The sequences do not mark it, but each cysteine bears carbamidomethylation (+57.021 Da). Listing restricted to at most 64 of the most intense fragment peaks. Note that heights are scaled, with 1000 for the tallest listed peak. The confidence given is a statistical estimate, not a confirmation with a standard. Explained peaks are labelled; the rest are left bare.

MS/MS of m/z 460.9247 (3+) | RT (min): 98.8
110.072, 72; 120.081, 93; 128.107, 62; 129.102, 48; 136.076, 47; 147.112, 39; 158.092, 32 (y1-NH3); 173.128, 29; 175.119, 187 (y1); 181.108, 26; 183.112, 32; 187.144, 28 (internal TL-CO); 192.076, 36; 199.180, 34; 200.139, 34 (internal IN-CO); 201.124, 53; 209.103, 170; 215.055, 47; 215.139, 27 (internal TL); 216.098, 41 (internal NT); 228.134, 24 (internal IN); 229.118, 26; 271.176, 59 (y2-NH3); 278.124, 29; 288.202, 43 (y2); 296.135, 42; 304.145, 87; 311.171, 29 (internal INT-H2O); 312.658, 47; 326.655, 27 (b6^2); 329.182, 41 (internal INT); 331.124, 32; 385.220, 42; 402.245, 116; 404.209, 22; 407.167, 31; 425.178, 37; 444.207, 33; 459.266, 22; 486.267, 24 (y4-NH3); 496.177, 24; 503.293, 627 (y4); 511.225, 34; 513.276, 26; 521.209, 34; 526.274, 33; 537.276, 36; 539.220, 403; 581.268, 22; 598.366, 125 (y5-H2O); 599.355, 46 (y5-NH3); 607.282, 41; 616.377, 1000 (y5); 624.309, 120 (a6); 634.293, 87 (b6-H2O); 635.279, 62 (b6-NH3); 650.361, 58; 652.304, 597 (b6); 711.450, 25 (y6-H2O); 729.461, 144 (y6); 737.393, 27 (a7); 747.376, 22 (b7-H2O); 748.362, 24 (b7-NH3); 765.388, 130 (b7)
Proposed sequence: EASSRVIINTLR with a sodium ion in place of a proton (+21.982 Da); the site is not settled
Reliability: less likely, 35%
Not ruled out: another sequence or form [more likely than not, 65%]
Measured neutral mass: 1379.752 Da

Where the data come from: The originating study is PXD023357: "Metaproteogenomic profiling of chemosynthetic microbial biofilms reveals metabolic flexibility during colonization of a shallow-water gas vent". Sample details: organism: microbial mat metagenome (Epsilon- and Gammaproteobacteria); material: filamentous microbial biofilm; setting: shallow-water marine gas vent, about 3 m depth; extract: total protein, Laemmli buffer and urea, in-gel trypsin digest; method: label-free nanoLC-MS/MS, C18, Q Exactive HF, data-dependent acquisition. The digestion used trypsin.